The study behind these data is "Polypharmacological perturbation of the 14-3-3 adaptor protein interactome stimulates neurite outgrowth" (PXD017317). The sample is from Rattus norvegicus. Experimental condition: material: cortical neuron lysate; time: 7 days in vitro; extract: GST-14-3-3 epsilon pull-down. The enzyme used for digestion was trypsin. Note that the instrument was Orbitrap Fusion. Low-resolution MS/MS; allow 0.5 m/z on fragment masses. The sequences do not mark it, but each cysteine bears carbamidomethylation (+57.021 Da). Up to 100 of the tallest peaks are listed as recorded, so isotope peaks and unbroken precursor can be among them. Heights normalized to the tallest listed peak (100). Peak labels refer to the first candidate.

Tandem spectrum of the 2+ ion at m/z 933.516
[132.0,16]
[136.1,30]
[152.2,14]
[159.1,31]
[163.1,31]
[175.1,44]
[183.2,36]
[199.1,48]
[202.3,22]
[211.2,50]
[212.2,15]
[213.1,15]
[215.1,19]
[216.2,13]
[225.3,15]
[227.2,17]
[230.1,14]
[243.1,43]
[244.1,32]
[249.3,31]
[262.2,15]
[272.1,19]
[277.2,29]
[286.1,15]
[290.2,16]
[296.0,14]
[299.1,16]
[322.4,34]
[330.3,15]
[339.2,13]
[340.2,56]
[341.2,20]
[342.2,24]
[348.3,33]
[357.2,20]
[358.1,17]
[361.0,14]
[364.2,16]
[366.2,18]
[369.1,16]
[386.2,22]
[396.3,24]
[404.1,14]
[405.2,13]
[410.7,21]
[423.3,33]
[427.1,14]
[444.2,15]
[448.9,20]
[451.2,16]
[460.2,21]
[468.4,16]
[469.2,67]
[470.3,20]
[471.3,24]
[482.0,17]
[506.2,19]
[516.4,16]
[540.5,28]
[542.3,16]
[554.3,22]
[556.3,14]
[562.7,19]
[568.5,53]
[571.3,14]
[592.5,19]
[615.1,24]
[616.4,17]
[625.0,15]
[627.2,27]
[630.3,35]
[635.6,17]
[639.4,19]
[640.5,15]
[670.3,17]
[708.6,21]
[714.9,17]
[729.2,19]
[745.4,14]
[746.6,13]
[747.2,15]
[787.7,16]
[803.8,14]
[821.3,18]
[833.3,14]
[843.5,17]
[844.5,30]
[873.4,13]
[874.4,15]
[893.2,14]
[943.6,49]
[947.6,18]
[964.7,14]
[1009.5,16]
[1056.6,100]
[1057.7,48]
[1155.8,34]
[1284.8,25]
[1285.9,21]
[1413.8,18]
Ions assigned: 1056.6 -> y9 | 340.2 -> b3 | 943.6 -> y8 | 1057.7 -> y9 iso1 | 175.1 -> y1 | 243.1 -> b2 | 630.3 -> y5 | 1155.8 -> y10 | 844.5 -> y7 | 1284.8 -> y11 | 386.2 -> y3-H2O | 554.3 -> a5 | 1285.9 -> y11 iso1 | 272.1 -> y2-H2O | 215.1 -> a2 | 1413.8 -> y12 | 290.2 -> y2 | 404.1 -> y3 | 745.4 -> y6
Ranking:
#1 ELPLEEVLVVDLINDR, 99%
Formula: C83H140N20O28 | Calculated mass: 1865.0146 Da | Share of listed intensity explained: 27% | Bonds covered: 13 of 15 | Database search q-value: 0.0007 | Order not fixed by the main ion series: E1-L2